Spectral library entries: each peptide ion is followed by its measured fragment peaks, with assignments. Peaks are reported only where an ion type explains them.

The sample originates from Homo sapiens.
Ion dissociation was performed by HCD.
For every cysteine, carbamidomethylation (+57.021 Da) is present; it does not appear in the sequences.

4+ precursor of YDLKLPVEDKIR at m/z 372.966
856.4858; 150 <y7+>
759.4313; 196 <y6+>
660.3646; 387 <y5+>
549.3360; 59 <y9++>
531.3232; 195 <y4+>
485.2890; 78 <y8++>
470.2957; 129 <internal DLKL>
428.7467; 509 <y7++>
416.2973; 139 <y3+>
380.2206; 70 <y6++>
321.6804; 56 <y5-H2O++>
288.2016; 140 <y2+>
286.1676; 82 <y7+++>
279.0963; 90 <b2+>
266.1652; 69 <y4++>
251.1019; 63 <a2+>
242.1858; 91 <internal LK>
197.1277; 113 <internal PV>
175.1185; 121 <y1+>
169.1332; 272 <internal PV-CO>
136.0753; 999 <Imm-Y>
102.0552; 66 <Imm-E>
Chance of being right: 0.99

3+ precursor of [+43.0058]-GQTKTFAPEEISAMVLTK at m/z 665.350
1132.5226; 207 <b10+>
1003.4888; 121 <b9+>
991.5529; 237 <y9+>
924.4678; 119 <b17++>
862.5040; 266 <y8+>
777.3889; 675 <b7+>
759.3808; 125 <b7-H2O+>
749.4241; 919 <y7+>
706.3529; 125 <b6+>
662.3932; 223 <y6+>
609.3342; 260 <y11++>
591.3525; 146 <y5+>
469.2278; 115 <internal PEEI>
389.1865; 115 <internal SAMV>
361.2442; 157 <y3+>
356.1455; 361 <internal PEE>
249.1235; 792 <internal TF>
248.1606; 239 <y2+>
243.1346; 182 <internal EI>
227.1030; 358 <internal PE>
215.1391; 413 <internal LT>
199.1082; 210 <internal PE-CO>
159.0766; 119 <internal SA>
147.1133; 229 <y1+>
130.0866; 111 <y1-NH3+>
129.1025; 327 <y1-H2O+>
120.0812; 999 <Imm-F>
Chance of being right: 0.99

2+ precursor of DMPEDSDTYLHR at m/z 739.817
1232.5475; 222 <y10+>
1135.4867; 56 <y9+>
1006.4545; 215 <y8+>
891.4315; 189 <y7+>
804.4016; 48 <y6+>
689.3679; 44 <y5+>
616.7814; 999 <y10++>
608.2727; 56 <y10-NH3++>
544.1851; 42 <internal PEDSD>
429.1586; 35 <internal PEDS>
342.1289; 67 <internal PED>
312.1779; 116 <y2+>
247.0753; 37 <b2+>
227.1029; 165 <internal PE>
219.0802; 216 <a2+>
199.1079; 186 <internal PE-CO>
175.1188; 65 <y1+>
136.0756; 109 <Imm-Y>
110.0717; 123 <Imm-H>
102.0554; 42 <Imm-E>
Chance of being right: 0.99